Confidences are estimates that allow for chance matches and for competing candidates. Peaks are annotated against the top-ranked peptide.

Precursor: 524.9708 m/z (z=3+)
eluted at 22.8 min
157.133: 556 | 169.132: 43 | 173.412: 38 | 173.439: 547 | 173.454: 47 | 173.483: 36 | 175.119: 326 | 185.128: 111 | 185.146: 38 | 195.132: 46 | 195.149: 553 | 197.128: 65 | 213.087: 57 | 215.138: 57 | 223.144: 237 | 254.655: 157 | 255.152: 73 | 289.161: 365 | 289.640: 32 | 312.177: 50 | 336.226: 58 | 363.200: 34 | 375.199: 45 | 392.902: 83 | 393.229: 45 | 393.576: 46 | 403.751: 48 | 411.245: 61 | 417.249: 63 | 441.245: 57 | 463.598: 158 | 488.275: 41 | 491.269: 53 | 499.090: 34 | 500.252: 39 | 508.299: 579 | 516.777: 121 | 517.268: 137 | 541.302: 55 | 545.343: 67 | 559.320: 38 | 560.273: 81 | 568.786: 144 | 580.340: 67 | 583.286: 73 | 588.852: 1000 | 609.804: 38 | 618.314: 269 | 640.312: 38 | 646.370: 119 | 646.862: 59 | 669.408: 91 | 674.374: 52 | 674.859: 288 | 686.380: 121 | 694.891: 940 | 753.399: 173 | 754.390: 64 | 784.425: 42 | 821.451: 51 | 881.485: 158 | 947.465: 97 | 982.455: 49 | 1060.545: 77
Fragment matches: 175.119 (y1); 312.177 (y2); 411.245 (y3); 508.299 (y4); 254.655 (y4++); 403.751 (y7++); 588.852 (y10++); 646.370 (y11++); 694.891 (y12++); 463.598 (y12+++); 185.128 (b2); 491.269 (y4-NH3); 580.340 (y10-NH3++); 686.380 (y12-NH3++); 375.199 (b7-H2O++); 157.133 (a2); 169.132 (int(PV-CO)); 197.128 (int(PV)); 213.087 (int(PD)); 583.286 (int(PDVRD))
Candidates, best first:
1. ALPDVRDGLKPVHR - confident
Mods: none
Calculated mass: 1571.8896 Da
Precursor mass error: +0.6 ppm
Explained intensity: 49%
Order taken from the database: A1-L2, V5-D7, G8-K10

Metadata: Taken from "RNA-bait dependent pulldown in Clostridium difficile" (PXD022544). Origin (species): Clostridioides difficile 630. enzyme=trypsin. Setup: Orbitrap Fusion, HCD.